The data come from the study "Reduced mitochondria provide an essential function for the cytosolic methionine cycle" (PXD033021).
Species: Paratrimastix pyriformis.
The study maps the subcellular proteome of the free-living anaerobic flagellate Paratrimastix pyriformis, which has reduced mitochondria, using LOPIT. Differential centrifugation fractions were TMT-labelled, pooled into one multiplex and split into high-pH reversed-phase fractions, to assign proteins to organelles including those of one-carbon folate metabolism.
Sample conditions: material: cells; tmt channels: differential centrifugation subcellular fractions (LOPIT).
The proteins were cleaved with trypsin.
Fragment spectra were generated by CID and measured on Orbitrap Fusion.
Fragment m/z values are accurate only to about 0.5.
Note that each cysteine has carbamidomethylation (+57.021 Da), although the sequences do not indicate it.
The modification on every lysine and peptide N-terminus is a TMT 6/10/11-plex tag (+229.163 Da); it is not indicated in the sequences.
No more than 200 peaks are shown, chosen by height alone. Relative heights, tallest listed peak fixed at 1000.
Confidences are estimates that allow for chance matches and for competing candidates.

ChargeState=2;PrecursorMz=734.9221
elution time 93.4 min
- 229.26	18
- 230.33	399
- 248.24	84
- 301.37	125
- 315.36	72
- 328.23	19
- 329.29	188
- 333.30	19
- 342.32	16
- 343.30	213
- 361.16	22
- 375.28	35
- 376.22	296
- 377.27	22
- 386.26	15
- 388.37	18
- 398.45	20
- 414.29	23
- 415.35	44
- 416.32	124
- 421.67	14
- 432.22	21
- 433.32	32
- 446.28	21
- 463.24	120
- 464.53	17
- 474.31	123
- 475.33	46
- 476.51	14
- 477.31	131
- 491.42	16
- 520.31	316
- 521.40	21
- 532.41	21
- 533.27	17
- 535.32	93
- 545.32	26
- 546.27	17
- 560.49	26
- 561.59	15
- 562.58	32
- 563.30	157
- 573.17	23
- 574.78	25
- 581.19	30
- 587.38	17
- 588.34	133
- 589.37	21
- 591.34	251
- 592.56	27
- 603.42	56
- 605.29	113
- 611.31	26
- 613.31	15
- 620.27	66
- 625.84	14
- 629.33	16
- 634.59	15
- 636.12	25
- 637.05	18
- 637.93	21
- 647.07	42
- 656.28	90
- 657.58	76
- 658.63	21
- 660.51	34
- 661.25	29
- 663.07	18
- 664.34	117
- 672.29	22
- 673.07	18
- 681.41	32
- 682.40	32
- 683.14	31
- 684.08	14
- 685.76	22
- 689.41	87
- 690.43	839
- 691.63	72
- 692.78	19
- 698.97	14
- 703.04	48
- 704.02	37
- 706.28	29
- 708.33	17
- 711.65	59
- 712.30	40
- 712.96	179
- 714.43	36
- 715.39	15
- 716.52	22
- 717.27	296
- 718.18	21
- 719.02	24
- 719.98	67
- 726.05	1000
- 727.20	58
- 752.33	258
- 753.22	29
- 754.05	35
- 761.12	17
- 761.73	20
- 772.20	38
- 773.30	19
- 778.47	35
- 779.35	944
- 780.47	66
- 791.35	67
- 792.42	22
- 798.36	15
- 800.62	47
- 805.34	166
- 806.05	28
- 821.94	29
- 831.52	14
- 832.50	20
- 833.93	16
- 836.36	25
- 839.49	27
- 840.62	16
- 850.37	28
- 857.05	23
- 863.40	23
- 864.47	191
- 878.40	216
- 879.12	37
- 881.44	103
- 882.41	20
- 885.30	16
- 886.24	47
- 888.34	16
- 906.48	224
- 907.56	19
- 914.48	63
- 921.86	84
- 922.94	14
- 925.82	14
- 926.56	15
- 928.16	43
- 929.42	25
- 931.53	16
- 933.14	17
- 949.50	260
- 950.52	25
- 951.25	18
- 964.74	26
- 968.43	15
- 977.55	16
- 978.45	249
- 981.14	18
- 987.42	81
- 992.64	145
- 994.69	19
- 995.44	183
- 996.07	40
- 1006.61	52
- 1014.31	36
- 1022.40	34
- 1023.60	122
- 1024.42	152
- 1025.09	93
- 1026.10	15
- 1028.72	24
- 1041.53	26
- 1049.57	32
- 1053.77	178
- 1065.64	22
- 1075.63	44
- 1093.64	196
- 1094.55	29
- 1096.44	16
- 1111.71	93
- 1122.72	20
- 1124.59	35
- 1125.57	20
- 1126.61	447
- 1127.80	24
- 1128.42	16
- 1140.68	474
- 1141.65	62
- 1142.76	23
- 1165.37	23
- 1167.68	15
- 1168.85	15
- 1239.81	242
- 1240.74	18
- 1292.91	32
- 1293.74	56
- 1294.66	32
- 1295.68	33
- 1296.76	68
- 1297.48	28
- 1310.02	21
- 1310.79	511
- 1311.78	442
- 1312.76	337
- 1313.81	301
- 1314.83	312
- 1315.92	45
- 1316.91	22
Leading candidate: VSFTDVAGSK, probability 0.99
Modified residues: only the fixed ones
Taxon: Paratrimastix pyriformis
Neutral mass: 1467.830 Da
Residues whose order the peaks leave open: none
Assigned peaks: {"301.37": "a1", "329.29": "b1", "376.22": "y1", "377.27": "y1+i", "416.32": "b2", "446.28": "y2-NH3", "463.24": "y2", "520.31": "y3", "521.40": "y3+i", "535.32": "a3", "545.32": "b3-H2O", "563.30": "b3", "591.34": "y4", "664.34": "b4", "690.43": "y5", "726.05": "prec-H2O^2", "779.35": "b5", "780.47": "b5+i", "805.34": "y6", "878.40": "b6", "906.48": "y7", "907.56": "y7+i", "949.50": "b7", "950.52": "b7+i", "1006.61": "b8", "1075.63": "b9-H2O", "1093.64": "b9", "1094.55": "b9+i", "1140.68": "y9", "1141.65": "y9+i"}